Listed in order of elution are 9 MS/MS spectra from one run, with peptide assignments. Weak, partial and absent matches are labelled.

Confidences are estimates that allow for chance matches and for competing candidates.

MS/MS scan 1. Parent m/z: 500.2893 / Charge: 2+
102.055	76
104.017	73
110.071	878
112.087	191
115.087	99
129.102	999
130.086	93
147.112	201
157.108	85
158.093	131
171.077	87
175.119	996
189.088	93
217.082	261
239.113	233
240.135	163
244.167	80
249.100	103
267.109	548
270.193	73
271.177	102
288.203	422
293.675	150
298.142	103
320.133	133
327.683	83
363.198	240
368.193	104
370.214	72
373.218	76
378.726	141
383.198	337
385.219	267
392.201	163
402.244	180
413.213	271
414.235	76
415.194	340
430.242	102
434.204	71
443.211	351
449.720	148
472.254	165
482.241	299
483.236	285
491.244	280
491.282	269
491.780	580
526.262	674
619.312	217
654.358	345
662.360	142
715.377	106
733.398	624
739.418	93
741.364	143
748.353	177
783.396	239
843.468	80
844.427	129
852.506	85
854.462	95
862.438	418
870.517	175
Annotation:
y(1) 175.119
y(4) 430.242
y(5)++ 293.675
b(4) 414.235
y(1)-H2O 157.108
y(1)-NH3 158.093
y(4)-NH3 413.213
y(7)-NH3 741.364
y(8)-NH3 854.462
parent-H2O++ 491.282
parent-NH3++ 491.780
imm R-NH3 112.087
Possible identities:
  KLGDRAPSR (90%)
Modifications: none
Theoretical neutral mass: 998.5621 Da
Cleavages seen: 3 of 8
Species: Akkermansia muciniphila

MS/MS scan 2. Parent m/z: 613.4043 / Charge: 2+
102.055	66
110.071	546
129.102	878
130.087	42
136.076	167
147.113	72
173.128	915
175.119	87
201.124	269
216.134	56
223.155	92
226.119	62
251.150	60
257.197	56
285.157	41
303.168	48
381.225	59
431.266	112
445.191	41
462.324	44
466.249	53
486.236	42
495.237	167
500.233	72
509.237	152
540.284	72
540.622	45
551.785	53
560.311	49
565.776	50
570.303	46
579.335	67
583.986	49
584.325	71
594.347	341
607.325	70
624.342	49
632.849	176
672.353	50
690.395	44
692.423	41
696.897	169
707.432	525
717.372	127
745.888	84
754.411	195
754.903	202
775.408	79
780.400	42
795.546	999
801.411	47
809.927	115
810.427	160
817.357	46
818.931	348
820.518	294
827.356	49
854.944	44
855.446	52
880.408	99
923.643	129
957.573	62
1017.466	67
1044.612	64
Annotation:
y(1) 175.119
y(7) 795.546
y(8) 923.643
y(8)++ 462.324
b(3) 303.168
b(4) 431.266
b(3)-H2O 285.157
Possible identities:
  SSKKPVVLVIR (90%)
Modifications: none
Theoretical neutral mass: 1224.7918 Da
Cleavages seen: 3 of 10
Species: Akkermansia muciniphila
Likely co-fragmented peptide: SLEDKGYSHLIGRPHK [z=3] - y(1) 147.113, b(2) 201.124, y(3) 381.225, b(4) 445.191, y(5) 594.347, y(6) 707.432, y(7) 820.518, b(8) 880.408, y(8) 957.573, b(9) 1017.466, y(9) 1044.612

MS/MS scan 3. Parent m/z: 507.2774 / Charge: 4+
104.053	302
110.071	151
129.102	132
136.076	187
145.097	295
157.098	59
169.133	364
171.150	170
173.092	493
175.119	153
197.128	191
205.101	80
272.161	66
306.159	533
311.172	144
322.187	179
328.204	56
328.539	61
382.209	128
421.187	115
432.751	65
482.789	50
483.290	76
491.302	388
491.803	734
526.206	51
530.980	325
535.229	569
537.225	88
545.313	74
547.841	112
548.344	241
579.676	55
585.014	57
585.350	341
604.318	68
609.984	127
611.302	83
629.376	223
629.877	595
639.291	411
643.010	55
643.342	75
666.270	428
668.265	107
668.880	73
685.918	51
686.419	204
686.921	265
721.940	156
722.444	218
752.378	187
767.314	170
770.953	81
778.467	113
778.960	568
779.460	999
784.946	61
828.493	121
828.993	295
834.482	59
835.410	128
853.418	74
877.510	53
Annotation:
y(5) 545.313
y(17)+++ 609.984
y(18)+++ 643.010
y(1)-H2O 129.102
a(2) 171.150
imm M 104.053
imm Y 136.076
y(18)+++ isotope 643.342
Possible identities:
  VVGGRYGLSSKEFTPAMVK (60%)
Likely co-fragmented peptide: IAHMGELTMNDMR [z=3] - y(1) 175.119, y(2) 306.159, b(3) 322.187, y(3) 421.187, y(4) 535.229, b(6) 639.291, y(5) 666.270, b(7) 752.378, y(6) 767.314, b(8) 853.418

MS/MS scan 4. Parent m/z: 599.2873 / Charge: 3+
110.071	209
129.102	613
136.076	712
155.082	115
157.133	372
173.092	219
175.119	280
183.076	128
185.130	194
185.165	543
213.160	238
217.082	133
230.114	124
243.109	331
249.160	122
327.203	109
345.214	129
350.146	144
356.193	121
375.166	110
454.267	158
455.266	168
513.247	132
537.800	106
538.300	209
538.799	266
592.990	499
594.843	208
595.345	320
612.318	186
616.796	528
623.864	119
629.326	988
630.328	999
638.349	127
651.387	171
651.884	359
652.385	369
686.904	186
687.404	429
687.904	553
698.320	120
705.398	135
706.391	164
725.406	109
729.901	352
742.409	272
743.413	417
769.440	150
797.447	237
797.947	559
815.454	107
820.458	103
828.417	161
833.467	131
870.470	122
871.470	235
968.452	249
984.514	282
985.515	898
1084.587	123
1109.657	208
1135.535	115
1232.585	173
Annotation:
y(1) 175.119
y(4) 513.247
y(5) 612.318
y(6) 725.406
y(7) 828.417
y(10) 1135.535
y(11) 1232.585
y(11)++ 616.796
y(12)++ 698.320
b(2) 185.130
a(2) 157.133
imm H 110.071
imm Y 136.076
Possible identities:
  ALSEYPGSYCIVSHNR (99%)
Modifications: none
Theoretical neutral mass: 1794.8359 Da
Cleavages seen: 9 of 15
Species: Akkermansia muciniphila
Likely co-fragmented peptide: IVNQLPDELR [z=2] - b(2) 213.160, b(3) 327.203, y(5) 629.326, y(6) 742.409, y(7) 870.470, y(8) 984.514

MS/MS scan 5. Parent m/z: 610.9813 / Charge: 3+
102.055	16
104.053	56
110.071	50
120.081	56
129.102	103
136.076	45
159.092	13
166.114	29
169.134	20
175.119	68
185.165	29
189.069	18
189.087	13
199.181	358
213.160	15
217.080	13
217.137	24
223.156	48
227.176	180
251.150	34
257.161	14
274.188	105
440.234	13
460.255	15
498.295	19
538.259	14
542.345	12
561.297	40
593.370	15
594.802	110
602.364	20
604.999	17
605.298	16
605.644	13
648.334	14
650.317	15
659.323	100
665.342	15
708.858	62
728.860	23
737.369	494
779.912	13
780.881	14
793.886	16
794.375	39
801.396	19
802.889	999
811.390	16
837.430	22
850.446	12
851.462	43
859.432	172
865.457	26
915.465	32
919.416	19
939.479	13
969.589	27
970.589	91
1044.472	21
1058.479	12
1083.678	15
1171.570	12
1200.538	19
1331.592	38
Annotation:
y(1) 175.119
y(2) 274.188
y(4) 460.255
y(5) 561.297
y(8) 919.416
y(9)++ 538.259
y(10)++ 594.802
y(11)++ 659.323
y(12)++ 708.858
y(13)++ 737.369
y(14)++ 802.889
y(15)++ 859.432
b(2) 227.176
y(2)-NH3 257.161
y(9)-NH3 1058.479
y(10)-NH3 1171.570
y(11)-H2O++ 650.317
y(13)-NH3++ 728.860
y(14)-H2O++ 793.886
y(14)-NH3++ 794.375
a(2) 199.181
int. MG 189.069
imm E 102.055
imm M 104.053
Possible identities:
  LLMGVELRDNETGEVR (90%)
Modifications: none
Theoretical neutral mass: 1829.9305 Da
Cleavages seen: 12 of 15
Species: Akkermansia muciniphila

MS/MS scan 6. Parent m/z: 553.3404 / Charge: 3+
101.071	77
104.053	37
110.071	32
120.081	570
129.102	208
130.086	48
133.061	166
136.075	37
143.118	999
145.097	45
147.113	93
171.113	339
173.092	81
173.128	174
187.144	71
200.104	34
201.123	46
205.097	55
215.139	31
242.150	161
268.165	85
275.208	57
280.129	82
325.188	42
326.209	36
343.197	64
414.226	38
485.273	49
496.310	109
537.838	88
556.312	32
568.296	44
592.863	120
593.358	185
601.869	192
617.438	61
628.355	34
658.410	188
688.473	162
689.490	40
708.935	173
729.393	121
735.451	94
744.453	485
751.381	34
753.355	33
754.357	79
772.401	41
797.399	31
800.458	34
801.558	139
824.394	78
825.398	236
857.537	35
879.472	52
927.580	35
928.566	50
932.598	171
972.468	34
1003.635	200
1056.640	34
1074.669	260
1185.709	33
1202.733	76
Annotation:
y(1) 147.113
y(2) 275.208
y(5) 617.438
y(6) 688.473
y(7) 801.558
y(8) 932.598
y(9) 1003.635
y(10) 1074.669
y(10)++ 537.838
y(11) 1202.733
y(11)++ 601.869
y(12)++ 658.410
y(13)++ 708.935
y(14)++ 744.453
b(2) 171.113
b(3) 242.150
b(4) 343.197
y(1)-H2O 129.102
y(1)-NH3 130.086
y(11)-NH3 1185.709
y(11)-H2O++ 592.863
y(11)-NH3++ 593.358
y(14)-H2O++ 735.451
b(4)-H2O 325.188
a(2) 143.118
int. AT-CO 145.097
int. AT 173.092
int. TL-CO 187.144
int. QA 200.104
int. TL 215.139
imm Q 101.071
imm M 104.053
Possible identities:
  GIATLQAAMLATKLKK (99%)
Modifications: none
Theoretical neutral mass: 1656.9960 Da
Cleavages seen: 12 of 15
Species: Akkermansia muciniphila

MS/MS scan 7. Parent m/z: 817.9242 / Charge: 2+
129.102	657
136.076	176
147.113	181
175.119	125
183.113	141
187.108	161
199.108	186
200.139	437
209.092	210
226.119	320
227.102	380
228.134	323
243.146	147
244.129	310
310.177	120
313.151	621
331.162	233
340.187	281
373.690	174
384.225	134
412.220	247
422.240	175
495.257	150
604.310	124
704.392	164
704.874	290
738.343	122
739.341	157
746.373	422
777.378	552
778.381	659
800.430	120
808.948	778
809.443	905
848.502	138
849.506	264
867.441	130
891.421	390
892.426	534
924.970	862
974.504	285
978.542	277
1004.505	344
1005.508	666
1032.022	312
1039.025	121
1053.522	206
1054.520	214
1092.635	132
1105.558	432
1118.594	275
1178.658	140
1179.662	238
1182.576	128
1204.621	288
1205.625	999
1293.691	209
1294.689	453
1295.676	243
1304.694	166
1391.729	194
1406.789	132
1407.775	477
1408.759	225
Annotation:
y(1) 147.113
y(3) 422.240
y(6) 777.378
y(7) 891.421
y(8) 1004.505
y(10) 1204.621
b(3) 244.129
b(4) 331.162
y(1)-H2O 129.102
b(3)-H2O 226.119
b(4)-H2O 313.151
b(5)-H2O 412.220
y(6) isotope 778.381
y(7) isotope 892.426
y(8) isotope 1005.508
y(10) isotope 1205.625
Possible identities:
  SGVSVSIINPEEFQK via the M+1 peak (90%)
Modifications: none
Theoretical neutral mass: 1632.8359 Da
Cleavages seen: 8 of 14

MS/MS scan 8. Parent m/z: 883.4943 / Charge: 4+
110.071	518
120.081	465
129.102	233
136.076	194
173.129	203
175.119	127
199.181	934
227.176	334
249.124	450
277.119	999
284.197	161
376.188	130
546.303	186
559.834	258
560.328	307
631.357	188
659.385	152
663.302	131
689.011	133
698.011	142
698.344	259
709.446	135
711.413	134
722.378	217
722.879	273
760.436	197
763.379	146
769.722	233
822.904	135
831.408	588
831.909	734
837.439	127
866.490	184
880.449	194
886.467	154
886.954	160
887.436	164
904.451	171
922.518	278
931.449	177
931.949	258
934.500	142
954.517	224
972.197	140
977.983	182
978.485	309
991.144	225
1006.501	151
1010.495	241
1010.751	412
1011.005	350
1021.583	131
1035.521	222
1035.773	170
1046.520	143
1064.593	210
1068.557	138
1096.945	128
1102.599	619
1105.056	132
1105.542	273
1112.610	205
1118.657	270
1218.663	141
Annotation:
y(10) 1118.657
y(10)++ 559.834
b(2) 227.176
b(3) 284.197
y(1)-H2O 129.102
a(2) 199.181
imm F 120.081
imm Y 136.076
Possible identities:
  LLGADYEQLVNSKGKIAPVISDTPVNVSFKVTK (60%)

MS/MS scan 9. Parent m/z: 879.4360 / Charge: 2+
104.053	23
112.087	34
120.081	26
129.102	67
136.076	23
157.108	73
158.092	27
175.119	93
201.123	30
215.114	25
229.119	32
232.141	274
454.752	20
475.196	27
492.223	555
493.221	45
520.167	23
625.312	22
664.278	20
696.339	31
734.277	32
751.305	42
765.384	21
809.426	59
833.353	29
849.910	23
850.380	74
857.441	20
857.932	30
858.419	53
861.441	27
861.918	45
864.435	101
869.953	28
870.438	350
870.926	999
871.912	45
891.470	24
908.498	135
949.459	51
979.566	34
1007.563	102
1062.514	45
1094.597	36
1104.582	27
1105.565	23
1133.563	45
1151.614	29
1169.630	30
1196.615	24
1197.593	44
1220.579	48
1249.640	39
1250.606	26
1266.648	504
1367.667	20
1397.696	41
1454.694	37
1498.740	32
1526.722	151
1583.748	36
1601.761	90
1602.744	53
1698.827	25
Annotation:
y(1) 175.119
y(2) 232.141
y(4) 492.223
y(6) 664.278
y(7) 751.305
y(8) 850.380
y(10) 1062.514
y(11) 1133.563
y(12) 1220.579
y(13) 1367.667
y(14) 1454.694
y(15) 1601.761
b(5) 625.312
b(6) 696.339
b(7) 809.426
b(8) 908.498
b(8)++ 454.752
b(9) 1007.563
b(10) 1094.597
b(11) 1151.614
b(12) 1266.648
b(13) 1397.696
b(14) 1526.722
b(15) 1583.748
y(1)-H2O 157.108
y(1)-NH3 158.092
y(2)-NH3 215.114
y(4)-NH3 475.196
y(7)-NH3 734.277
y(8)-NH3 833.353
b(8)-NH3 891.470
b(12)-NH3 1249.640
a(9) 979.566
a(14) 1498.740
parent-H2O++ 870.438
parent-NH3++ 870.926
imm M 104.053
imm R-NH3 112.087
imm F 120.081
Possible identities:
  RFSFSALVVSGDMEGR (99%)
Modifications: none
Theoretical neutral mass: 1756.8567 Da
Cleavages seen: 15 of 15
Species: Akkermansia muciniphila

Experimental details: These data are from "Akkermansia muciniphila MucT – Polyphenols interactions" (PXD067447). Sample origin: Akkermansia muciniphila ATCC BAA-835. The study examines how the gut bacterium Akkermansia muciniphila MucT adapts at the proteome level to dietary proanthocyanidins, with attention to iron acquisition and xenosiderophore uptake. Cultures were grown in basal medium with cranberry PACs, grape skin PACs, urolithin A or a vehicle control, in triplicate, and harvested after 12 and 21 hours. The digestion used trypsin. Instrument = Orbitrap Exploris 480; fragmentation = HCD.